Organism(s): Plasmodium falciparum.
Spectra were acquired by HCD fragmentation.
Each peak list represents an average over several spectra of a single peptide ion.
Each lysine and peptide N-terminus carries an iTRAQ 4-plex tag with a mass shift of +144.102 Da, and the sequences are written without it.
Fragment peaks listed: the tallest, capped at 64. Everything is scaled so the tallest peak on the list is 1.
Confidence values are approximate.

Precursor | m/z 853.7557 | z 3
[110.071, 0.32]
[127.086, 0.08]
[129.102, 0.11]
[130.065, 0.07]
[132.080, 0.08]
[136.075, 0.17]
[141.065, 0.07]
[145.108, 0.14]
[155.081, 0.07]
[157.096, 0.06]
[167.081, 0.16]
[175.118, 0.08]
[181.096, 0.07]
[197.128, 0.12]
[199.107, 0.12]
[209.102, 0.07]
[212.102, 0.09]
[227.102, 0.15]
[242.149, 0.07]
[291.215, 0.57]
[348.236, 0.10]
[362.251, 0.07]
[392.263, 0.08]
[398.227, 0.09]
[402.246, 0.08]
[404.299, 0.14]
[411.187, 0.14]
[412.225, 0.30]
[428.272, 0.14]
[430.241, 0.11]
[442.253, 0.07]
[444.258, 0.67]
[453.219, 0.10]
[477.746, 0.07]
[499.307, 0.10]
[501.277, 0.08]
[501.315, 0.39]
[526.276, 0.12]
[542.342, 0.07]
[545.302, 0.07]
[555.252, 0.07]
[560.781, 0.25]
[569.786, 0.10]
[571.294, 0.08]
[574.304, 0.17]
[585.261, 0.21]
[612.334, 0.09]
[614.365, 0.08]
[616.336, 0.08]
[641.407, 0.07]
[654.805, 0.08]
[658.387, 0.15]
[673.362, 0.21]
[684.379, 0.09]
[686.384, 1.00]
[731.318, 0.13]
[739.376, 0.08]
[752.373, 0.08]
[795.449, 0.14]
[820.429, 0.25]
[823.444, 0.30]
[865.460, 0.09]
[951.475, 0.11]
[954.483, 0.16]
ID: LADELHMPSLPEMMFGDNVLR - 99%
Modified residues: only the fixed ones; Formula: C109[13C]3H179N28[15N]O33S3; Order not fixed by the main ion series: L1-D3, E4-L5, P11-E12, N18-L20
Assigned peaks:
[110.071, 0.32] immonium H
[127.086, 0.08] ?
[129.102, 0.11] ?
[130.065, 0.07] ?
[132.080, 0.08] ?
[136.075, 0.17] ?
[141.065, 0.07] ?
[145.108, 0.14] whole tag
[155.081, 0.07] ?
[157.096, 0.06] ?
[167.081, 0.16] ?
[175.118, 0.08] y1
[181.096, 0.07] ?
[197.128, 0.12] ?
[199.107, 0.12] internal-PE-CO
[209.102, 0.07] ?
[212.102, 0.09] ?
[227.102, 0.15] internal-PE
[242.149, 0.07] ?
[291.215, 0.57] ?
[348.236, 0.10] ?
[362.251, 0.07] ?
[392.263, 0.08] ?
[398.227, 0.09] ?
[402.246, 0.08] ?
[404.299, 0.14] ?
[411.187, 0.14] ?
[412.225, 0.30] b6++
[428.272, 0.14] ?
[430.241, 0.11] ?
[442.253, 0.07] ?
[444.258, 0.67] b3
[453.219, 0.10] ?
[477.746, 0.07] b7++
[499.307, 0.10] ?
[501.277, 0.08] ?
[501.315, 0.39] y4
[526.276, 0.12] b8++
[542.342, 0.07] ?
[545.302, 0.07] ?
[555.252, 0.07] ?
[560.781, 0.25] b9-H2O++
[569.786, 0.10] b9++
[571.294, 0.08] ?
[574.304, 0.17] ?
[585.261, 0.21] ?
[612.334, 0.09] ?
[614.365, 0.08] ?
[616.336, 0.08] y5
[641.407, 0.07] ?
[654.805, 0.08] y11++
[658.387, 0.15] a5
[673.362, 0.21] y6
[684.379, 0.09] ?
[686.384, 1.00] b5
[731.318, 0.13] ?
[739.376, 0.08] b12++
[752.373, 0.08] ?
[795.449, 0.14] a6
[820.429, 0.25] y7
[823.444, 0.30] b6
[865.460, 0.09] ?
[951.475, 0.11] y8
[954.483, 0.16] b7